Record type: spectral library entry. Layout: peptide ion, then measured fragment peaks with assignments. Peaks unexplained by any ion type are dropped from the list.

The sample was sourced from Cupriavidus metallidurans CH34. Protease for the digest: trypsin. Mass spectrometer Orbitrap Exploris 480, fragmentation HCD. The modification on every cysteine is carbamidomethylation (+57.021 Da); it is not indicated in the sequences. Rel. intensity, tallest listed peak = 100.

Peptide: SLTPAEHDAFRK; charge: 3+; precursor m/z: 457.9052
147.112 6 y1
169.097 12 internal-PA
171.112 7 internal-TP-CO
173.128 100 a2
181.096 3 internal-TP-H2O
187.144 2 internal-LT-CO
199.107 6 internal-TP
201.123 27 b2
215.139 3 internal-LT
249.098 2 internal-EH-H2O
252.134 4 internal-TPA-H2O
253.093 2 internal-HD
267.108 3 internal-EH
270.145 4 internal-TPA
298.140 6 internal-PAE
302.170 3 b3
357.517 5 y9+++
387.207 11 y6++
399.189 3 internal-TPAE
442.723 6 y7-H2O++
450.283 3 y3
451.727 5 y7++
487.246 12 y8++
521.320 14 y4
526.768 3 y9-H2O++
527.254 3 y9-NH3++
535.772 33 y9++
550.227 2 internal-PAEHD
577.291 2 y10-H2O++
586.294 8 y10++
636.346 18 y5
773.405 18 y6
902.448 10 y7
973.484 15 y8
Certainty: near certain, 99%

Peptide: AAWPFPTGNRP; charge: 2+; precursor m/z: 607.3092
143.082 4 b2
159.092 100 Imm-W
217.133 30 internal-PF-CO
245.128 13 internal-PF
284.139 4 internal-WP
321.172 18 y6++
329.161 5 b3
355.175 3 internal-AWP
394.708 4 y7++
426.214 2 b4
431.208 4 internal-WPF
443.233 5 y4
526.275 3 y5-H2O
544.286 9 y5
624.309 5 y6-NH3
641.336 66 y6
770.395 4 y7-H2O
788.404 19 y7
867.454 2 y8-H2O
868.431 3 y8-NH3
885.457 76 y8
Certainty: near certain, 99%

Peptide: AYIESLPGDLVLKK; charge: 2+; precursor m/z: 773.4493
207.112 53 a2
235.107 56 b2
270.108 24 internal-PGD
275.209 11 y2
312.155 21 internal-IES-H2O
330.167 14 internal-IES
348.193 14 b3
388.293 15 y3
595.348 16 internal-PGDLVL
600.448 10 y5
698.455 12 y6-NH3
869.545 100 y8
982.633 11 y9
1069.667 31 y10
1198.714 26 y11
Certainty: near certain, 99%